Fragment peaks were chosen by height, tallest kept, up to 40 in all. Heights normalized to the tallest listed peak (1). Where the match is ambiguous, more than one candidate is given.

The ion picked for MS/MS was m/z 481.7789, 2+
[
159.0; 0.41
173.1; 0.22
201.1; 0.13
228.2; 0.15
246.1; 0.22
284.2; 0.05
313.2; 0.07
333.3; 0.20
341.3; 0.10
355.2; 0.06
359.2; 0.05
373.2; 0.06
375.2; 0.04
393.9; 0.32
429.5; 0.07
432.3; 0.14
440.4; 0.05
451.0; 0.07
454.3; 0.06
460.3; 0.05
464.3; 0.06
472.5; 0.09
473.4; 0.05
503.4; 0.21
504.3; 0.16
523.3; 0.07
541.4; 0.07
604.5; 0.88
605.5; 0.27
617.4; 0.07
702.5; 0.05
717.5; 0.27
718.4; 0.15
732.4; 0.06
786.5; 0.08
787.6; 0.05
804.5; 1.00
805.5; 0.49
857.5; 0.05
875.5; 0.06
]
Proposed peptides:
  SASLTAVSVK | 0.99
Theoretical neutral mass: 961.5444 Da | Mass error: -1.2 ppm | Bond coverage: 7 of 9 | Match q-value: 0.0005 | Neutral mass: 961.543 Da | Residues whose order the peaks leave open: S8-K10
Peak annotations: 333.3 = y(3); 432.3 = y(4); 503.4 = y(5); 604.5 = y(6); 717.5 = y(7); 804.5 = y(8); 875.5 = y(9); 159.0 = b(2); 359.2 = b(4); 460.3 = b(5); 786.5 = y(8)-H2O; 393.9 = y(8)-H2O^2; 857.5 = y(9)-H2O; 228.2 = b(3)-H2O; 341.3 = b(4)-H2O; 246.1 = b(3) or y(2); 605.5 = y(6) M+1; 718.4 = y(7) M+1; 805.5 = y(8) M+1

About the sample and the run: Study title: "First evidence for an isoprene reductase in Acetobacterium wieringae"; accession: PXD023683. Recorded for this sample: organism: enrichment culture (Acetobacterium wieringae and Comamonas sp.); material: cells; medium: H2/bicarbonate minimal medium; treatment: isoprene; time: 10 days. Enzymatic digestion was performed using trypsin. Spectra were recorded on Orbitrap Fusion Lumos using HCD fragmentation. Fragments were measured at unit resolution, so match them within 0.5 m/z.